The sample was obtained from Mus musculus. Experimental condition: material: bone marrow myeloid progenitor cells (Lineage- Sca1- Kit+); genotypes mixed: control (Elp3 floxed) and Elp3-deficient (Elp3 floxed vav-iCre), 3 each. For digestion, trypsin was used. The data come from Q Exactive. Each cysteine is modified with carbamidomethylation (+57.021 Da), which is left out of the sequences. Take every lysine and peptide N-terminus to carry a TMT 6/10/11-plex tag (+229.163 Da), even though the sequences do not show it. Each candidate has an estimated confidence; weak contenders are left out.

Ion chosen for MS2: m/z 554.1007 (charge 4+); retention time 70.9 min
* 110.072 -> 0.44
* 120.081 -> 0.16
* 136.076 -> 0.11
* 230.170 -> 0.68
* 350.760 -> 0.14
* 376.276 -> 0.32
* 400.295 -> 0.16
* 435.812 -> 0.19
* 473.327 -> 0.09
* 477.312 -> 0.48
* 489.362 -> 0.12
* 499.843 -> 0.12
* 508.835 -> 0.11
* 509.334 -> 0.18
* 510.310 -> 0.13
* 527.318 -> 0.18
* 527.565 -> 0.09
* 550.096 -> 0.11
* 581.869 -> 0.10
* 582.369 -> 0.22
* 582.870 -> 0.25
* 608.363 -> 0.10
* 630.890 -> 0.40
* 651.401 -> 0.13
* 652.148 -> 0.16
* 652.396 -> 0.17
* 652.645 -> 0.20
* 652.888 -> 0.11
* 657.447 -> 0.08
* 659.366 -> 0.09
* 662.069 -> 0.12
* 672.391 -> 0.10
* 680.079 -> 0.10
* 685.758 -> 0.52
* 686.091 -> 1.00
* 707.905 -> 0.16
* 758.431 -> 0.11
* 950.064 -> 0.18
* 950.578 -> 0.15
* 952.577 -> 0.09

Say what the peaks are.
230.170: tag ion
477.312: y4^2
630.890: b7^2
376.276: y1
435.812: b4^2
400.295: b3^2
120.081: Imm-F
707.905: y8^2
350.760: b2^2
499.843: b5^2
136.076: Imm-Y
608.363: y6^2
672.391: y7^2

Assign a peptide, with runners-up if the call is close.
  LKVAQFDYGKK, 0.99

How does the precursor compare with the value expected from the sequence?
The calculated m/z equals 554.1012; accordingly, the error equals -0.8 ppm.

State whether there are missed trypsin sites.
2, located after K2 and K10.